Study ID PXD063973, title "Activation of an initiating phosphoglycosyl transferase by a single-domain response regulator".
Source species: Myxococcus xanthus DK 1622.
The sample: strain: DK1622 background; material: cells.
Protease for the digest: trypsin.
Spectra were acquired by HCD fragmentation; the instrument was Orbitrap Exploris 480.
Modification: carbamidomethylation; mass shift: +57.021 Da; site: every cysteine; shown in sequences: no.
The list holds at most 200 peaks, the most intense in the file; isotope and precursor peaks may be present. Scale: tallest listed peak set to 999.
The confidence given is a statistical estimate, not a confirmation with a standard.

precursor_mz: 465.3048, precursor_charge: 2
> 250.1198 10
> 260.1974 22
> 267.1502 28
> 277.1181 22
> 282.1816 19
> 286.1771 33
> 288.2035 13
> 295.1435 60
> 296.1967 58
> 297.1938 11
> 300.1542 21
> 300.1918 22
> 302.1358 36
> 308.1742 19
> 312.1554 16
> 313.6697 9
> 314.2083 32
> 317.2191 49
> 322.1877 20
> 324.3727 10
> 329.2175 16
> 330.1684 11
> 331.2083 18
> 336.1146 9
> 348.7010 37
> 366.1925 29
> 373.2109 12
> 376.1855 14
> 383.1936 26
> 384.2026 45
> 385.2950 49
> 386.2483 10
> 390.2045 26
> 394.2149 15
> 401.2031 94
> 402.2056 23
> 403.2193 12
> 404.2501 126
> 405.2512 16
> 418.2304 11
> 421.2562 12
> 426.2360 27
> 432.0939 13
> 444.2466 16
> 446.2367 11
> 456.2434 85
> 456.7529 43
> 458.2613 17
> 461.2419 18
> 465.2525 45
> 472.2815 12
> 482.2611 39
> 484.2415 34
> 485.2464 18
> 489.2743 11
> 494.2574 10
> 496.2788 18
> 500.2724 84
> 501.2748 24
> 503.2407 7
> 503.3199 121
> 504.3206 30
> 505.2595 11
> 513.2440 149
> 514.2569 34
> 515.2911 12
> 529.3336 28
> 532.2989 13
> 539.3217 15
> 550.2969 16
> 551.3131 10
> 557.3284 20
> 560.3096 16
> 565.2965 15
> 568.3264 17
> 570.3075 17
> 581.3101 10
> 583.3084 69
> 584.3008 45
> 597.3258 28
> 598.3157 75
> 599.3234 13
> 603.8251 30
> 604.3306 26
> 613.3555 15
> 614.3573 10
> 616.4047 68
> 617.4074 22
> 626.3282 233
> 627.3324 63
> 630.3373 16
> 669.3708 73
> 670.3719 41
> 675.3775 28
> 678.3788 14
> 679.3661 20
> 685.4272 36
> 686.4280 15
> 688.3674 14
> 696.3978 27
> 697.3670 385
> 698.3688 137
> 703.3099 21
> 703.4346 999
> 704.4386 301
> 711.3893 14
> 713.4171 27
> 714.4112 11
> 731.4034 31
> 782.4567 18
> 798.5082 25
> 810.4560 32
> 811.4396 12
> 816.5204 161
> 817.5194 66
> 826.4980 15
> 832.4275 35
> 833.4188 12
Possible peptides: {"LLSLVSGLK": "99%"}
Modified residues: none | Formula: C43H80N10O12 | Precursor error: -0.7 ppm | Share of listed intensity explained: 40% | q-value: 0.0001 | Source protein: Metallo-beta-lactamase family protein (MXAN_5949, Q1CZT7) | Residues: 103-111 | Protein's organism: Myxococcus xanthus | Measured neutral mass: 928.595 Da
Assignments:
* 260.1974 = y2
* 296.1967 = b3-H2O
* 300.1918 = y3-NH3
* 314.2083 = b3
* 317.2191 = y3
* 404.2501 = y4
* 405.2512 = y4 13C
* 503.3199 = y5
* 504.3206 = y5 13C
* 616.4047 = y6
* 617.4074 = y6 13C
* 685.4272 = y7-H2O
* 686.4280 = y7-H2O 13C
* 703.4346 = y7
* 704.4386 = y7 13C
* 798.5082 = y8-H2O
* 816.5204 = y8
* 817.5194 = y8 13C